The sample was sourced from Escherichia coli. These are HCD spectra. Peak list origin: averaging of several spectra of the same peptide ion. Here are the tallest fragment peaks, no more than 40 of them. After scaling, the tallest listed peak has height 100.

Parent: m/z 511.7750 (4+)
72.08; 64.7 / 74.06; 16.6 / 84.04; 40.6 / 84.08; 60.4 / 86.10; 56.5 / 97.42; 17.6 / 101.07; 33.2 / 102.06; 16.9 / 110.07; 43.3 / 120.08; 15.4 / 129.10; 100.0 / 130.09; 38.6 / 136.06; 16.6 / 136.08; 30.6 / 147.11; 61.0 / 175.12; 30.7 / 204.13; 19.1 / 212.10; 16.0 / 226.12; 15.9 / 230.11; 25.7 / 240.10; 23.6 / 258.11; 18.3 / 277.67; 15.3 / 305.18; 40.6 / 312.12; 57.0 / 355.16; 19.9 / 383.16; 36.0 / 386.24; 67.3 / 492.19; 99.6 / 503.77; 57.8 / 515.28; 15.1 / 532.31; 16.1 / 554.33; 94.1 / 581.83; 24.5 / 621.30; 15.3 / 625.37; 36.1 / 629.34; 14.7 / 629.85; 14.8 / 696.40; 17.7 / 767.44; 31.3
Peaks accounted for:
72.08: immonium V
74.06: y1^2
84.04: immonium E-H2O
84.08: immonium K-NH3
86.10: immonium L/I
102.06: immonium E
120.08: immonium F
129.10: y1-H2O
130.09: y1-NH3
147.11: y1
240.10: internal EGA-H2O
258.11: internal EGA
386.24: y4
625.37: y7
696.40: y8
767.44: y9
Top hit: TGSLIMIFEVEGAAPAAAPAK 90%
Mods: none
From protein: Dihydrolipoyllysine-residue acetyltransferase component of pyruvate dehydrogenase complex (aceF, P06959)
Organism: Escherichia coli
Order not shown by the fragments: T1-G12, P15-A17, A18-A20